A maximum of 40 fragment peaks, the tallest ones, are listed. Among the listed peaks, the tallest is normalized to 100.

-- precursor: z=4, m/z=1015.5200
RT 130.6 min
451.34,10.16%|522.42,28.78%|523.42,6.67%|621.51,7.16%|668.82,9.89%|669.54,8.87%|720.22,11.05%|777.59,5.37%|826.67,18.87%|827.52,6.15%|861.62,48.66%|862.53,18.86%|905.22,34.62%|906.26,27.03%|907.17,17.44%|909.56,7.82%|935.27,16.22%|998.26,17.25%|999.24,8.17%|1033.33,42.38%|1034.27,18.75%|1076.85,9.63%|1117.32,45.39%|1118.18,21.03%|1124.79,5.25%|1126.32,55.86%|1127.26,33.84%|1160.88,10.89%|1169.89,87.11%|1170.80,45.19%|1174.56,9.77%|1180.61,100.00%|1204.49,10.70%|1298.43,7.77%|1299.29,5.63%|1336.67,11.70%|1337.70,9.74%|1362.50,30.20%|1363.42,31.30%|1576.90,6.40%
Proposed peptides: {"(+304.21)-K(+304.21)YDFYINVC(+57.02)GPVSVSPC(+57.02)QPDSGAC(+57.02)QVAK(+304.21)": "99%"}
Modified residues: a TMTpro tag on the N-terminus, a TMTpro tag on K1, carbamidomethylation on C9, carbamidomethylation on C17, carbamidomethylation on C24 and a TMTpro tag on K28 | Precursor error: -0.3 ppm | Bond coverage: 13 of 27 | From protein: Cation-independent mannose-6-phosphate receptor (IGF2R, P11717) | Protein positions: 656-683 | Order not fixed by the main ion series: K1-I6, N7-V8, C9-G10, P11-V12, P16-C17, P19-A23, C24-Q25
Assigned peaks:
* 1169.89 = b15^2
* 1126.32 = b14^2
* 861.62 = y13^2
* 1117.32 = b14-H2O^2
* 1033.33 = b12^2
* 905.22 = y14^2
* 1362.50 = b18^2
* 522.42 = y2
* 826.67 = b8^2
* 998.26 = y16^2
* 935.27 = b10^2
* 1336.67 = y10
* 720.22 = b6^2
* 1160.88 = b15-H2O^2
* 1204.49 = y20^2
* 451.34 = y1
* 668.82 = y10^2
* 1337.70 = y10+i
* 1076.85 = b13^2
* 909.56 = y5
* 1298.43 = b17^2
* 621.51 = y3
* 523.42 = y2+i

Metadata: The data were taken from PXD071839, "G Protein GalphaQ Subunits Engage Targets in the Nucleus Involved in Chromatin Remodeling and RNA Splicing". The biological material was derived from Homo sapiens. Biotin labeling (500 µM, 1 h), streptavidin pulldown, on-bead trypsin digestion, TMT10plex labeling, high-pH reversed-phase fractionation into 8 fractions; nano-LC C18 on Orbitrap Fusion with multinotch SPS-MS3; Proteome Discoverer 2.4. Experimental condition: strain: HEK293A; material: cells; extract: streptavidin pulldown of biotinylated proteins; multiplexed conditions: Galphaq(Q209L)-TurboID, Galphaq(wild type)-TurboID, TurboID-CaaX control. Protease for the digest: trypsin. Instrument: Orbitrap Fusion, CID. MS2 resolution: low (0.5 m/z tolerance).